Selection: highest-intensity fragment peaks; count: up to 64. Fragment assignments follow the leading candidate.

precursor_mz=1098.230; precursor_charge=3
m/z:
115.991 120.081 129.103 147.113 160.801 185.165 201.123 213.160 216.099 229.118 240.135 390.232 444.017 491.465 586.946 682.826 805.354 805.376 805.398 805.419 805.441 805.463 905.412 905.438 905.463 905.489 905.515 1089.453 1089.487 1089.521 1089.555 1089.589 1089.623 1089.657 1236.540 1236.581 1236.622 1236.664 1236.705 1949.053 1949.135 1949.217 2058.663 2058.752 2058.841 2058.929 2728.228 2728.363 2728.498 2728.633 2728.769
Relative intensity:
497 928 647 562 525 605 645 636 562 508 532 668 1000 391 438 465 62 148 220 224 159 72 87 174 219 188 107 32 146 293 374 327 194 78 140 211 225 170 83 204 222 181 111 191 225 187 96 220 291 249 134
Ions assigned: 147.113 (y1 +K), 390.232 (y4 +SGV), 805.398 (y8), 1089.555 (y11 +GQV), 1236.622 (y12 +F), 213.160 (b2 +VI), 129.103 (y1-H2O), 185.165 (a2), 120.081 (F immonium)
Top candidate: VISQIDNFVSVNNAVDIDLFGQVNAETSGVK (60%)

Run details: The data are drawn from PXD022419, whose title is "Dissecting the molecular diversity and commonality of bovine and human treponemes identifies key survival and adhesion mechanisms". Sample conditions: material: cell pellet. The peptides result from digestion with trypsin. For these measurements the instrument was Q Exactive.